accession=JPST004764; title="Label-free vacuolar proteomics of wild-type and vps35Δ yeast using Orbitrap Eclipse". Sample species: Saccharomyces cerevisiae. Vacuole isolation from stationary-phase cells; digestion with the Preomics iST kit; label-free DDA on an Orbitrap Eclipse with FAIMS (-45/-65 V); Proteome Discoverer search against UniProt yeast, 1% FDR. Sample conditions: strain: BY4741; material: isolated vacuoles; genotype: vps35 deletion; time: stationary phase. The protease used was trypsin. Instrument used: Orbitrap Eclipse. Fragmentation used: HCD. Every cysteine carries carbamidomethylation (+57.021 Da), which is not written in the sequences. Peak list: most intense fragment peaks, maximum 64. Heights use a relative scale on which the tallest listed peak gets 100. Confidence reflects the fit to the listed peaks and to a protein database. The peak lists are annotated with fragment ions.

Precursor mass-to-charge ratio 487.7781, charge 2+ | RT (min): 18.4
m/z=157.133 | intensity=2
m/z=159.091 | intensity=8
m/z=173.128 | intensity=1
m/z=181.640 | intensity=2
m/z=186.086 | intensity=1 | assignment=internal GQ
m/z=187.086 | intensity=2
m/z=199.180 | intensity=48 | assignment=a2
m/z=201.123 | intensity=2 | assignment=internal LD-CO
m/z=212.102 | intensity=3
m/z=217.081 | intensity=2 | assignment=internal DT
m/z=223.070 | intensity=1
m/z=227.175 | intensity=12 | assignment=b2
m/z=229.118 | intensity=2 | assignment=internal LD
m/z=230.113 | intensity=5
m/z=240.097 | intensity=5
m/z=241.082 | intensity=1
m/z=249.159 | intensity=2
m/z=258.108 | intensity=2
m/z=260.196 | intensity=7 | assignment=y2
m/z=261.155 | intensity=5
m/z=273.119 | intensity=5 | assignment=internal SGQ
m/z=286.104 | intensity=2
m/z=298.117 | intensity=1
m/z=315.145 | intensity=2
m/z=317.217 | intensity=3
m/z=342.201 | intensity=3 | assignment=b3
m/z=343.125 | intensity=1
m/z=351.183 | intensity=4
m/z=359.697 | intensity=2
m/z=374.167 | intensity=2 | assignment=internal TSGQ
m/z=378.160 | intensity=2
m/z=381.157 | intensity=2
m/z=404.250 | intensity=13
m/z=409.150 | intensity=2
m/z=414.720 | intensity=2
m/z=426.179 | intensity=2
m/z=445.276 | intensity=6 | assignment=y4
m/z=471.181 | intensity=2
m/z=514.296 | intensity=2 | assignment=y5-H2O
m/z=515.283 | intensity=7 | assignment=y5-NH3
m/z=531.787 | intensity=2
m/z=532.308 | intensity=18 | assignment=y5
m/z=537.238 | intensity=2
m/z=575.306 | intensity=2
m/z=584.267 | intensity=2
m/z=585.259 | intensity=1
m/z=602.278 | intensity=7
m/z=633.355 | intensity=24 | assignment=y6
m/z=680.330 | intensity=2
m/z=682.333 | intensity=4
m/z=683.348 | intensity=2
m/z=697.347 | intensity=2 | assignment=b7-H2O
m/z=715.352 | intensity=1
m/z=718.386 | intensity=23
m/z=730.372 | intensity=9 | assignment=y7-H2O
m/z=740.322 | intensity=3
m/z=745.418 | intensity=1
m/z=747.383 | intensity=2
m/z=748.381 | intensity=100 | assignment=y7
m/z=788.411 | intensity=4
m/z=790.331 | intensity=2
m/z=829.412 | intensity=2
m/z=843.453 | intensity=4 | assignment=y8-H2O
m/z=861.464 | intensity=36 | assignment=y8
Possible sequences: {"ILDTSGQIK": "firm"}
PTMs: none; Error: -2.8 ppm; Observed mass: 973.542 Da